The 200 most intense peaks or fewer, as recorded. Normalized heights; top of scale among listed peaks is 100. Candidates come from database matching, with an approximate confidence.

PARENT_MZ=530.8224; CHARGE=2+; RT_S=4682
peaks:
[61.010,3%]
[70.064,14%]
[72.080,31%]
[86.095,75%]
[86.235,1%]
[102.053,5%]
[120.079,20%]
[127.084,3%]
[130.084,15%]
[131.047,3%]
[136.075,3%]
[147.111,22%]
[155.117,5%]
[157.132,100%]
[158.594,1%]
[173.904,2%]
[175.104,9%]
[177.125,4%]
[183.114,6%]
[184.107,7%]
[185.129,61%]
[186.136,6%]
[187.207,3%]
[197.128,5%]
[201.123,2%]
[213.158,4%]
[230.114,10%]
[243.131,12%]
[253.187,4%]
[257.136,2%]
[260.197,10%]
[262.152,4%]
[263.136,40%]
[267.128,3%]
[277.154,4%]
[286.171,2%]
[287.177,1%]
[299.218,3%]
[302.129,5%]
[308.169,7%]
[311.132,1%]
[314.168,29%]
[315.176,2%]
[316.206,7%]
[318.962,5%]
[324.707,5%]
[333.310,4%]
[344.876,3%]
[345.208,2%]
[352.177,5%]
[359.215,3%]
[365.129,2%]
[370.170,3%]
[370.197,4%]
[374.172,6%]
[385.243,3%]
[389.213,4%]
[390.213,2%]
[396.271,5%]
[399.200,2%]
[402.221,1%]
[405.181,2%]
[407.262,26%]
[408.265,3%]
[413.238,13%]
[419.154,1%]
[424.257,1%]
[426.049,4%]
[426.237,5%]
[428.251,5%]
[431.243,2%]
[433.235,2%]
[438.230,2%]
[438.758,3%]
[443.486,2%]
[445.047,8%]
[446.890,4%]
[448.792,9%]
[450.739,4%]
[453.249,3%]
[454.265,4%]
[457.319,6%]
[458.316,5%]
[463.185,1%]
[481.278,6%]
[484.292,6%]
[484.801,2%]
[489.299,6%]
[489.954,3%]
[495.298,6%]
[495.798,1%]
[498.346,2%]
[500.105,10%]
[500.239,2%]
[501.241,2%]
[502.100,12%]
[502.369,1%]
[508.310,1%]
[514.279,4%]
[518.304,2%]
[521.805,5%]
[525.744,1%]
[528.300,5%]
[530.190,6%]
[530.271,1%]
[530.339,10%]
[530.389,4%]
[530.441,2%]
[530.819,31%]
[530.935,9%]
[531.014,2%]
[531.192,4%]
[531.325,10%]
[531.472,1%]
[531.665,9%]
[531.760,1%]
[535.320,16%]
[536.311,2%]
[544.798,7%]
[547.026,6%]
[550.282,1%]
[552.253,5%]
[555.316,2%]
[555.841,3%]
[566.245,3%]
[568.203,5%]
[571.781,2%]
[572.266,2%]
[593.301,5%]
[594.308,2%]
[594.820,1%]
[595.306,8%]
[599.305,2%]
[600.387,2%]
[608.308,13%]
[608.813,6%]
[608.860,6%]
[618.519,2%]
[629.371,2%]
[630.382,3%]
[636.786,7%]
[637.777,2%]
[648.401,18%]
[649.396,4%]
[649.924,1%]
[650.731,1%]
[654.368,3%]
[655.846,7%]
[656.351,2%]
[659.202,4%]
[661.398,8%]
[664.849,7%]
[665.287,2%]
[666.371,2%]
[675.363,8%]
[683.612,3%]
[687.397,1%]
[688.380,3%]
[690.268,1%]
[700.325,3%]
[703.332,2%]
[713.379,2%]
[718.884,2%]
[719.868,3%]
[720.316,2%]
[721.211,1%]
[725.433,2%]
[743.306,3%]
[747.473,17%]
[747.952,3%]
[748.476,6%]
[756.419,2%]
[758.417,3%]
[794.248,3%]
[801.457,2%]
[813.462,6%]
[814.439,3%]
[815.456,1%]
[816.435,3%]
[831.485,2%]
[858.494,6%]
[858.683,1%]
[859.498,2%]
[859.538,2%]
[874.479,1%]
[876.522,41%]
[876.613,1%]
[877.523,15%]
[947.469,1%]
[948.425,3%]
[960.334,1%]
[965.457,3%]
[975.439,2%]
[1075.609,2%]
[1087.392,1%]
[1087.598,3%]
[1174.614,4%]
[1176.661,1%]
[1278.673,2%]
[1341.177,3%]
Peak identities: y_1 (147.11), y_2 (260.20), y_3 (407.26), y_4 (535.32), y_5 (648.40), y_5 2+ (324.71), y_6 (747.47), y_7 (876.52), y_7 2+ (438.76), y_8 2+ (495.30), b_2 (185.13), b_3 (314.17), b_4 (413.24), b_6 (654.37), b_7 (801.46), y_1-NH3 (130.08), y_4-NH3 (518.30), y_7-H2O (858.49), b_5-H2O (508.31), a_2 (157.13), a_3 (286.17), a_4 (385.24), precursor-H2O 2+ (521.81), precursor 2+ (530.82), internal VI (213.16), internal LE (243.13), internal IQF (389.21), imm V (72.08), imm L/I (86.10), imm E (102.05), imm F (120.08), internal IQF isotope (390.21), y_3 isotope (408.27), y_8 2+ isotope (495.80), y_6 isotope (748.48), y_7-H2O isotope (859.50), y_7 isotope (877.52)
Leading candidate: ALEVIQFLK, probability 99%
Modifications: none
Molecular formula: C51H85N11O13
Explained intensity: 49%
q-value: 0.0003
Protein match: Gelsolin-like domain-containing protein (L484_009344, W9QFQ8)
Protein positions: 192-200
Measured neutral mass: 1059.630 Da
Order not fixed by the main ion series: none

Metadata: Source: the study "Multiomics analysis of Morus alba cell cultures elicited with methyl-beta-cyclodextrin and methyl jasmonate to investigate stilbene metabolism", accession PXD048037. The sample was sourced from Morus alba. The sample: material: suspension culture cells; extract: total protein, phenol extraction, tryptic digest; time: 48 h. Digested with trypsin. MS instrument: 6550 iFunnel Q-TOF LC/MS | fragmentation: CID.